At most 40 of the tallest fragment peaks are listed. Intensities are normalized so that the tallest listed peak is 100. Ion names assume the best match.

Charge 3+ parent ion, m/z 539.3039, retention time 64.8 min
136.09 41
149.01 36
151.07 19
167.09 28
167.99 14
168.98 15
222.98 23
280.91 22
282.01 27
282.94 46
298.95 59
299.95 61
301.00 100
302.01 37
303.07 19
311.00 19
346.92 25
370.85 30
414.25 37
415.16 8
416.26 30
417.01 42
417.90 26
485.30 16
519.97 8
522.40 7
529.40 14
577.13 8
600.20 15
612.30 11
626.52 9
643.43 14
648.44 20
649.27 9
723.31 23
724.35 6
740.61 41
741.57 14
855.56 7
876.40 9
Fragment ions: immonium Y = 136.09, y6++ = 370.85, b3 = 414.25, b3 isotope = 415.16, y3 = 416.26, y4 = 529.40, b4 = 577.13, y5-NH3 = 626.52, y5 = 643.43, b5 = 648.44, b5 isotope = 649.27, y6 = 740.61, y6 isotope = 741.57, y7 = 855.56, b7 = 876.40
Best candidate: YLHYAIDPNLIRK
Chance of being right: 99%
Elemental formula: C76H118N20O19 | Explained intensity: 29% | Cleavages seen: 8 of 12

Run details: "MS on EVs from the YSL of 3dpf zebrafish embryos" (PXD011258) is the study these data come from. Biological source: Danio rerio. The proteins underwent trypsin digestion. Note that the data were acquired on LTQ Orbitrap with HCD fragmentation. The fragment scans are low resolution (about ±0.5 m/z).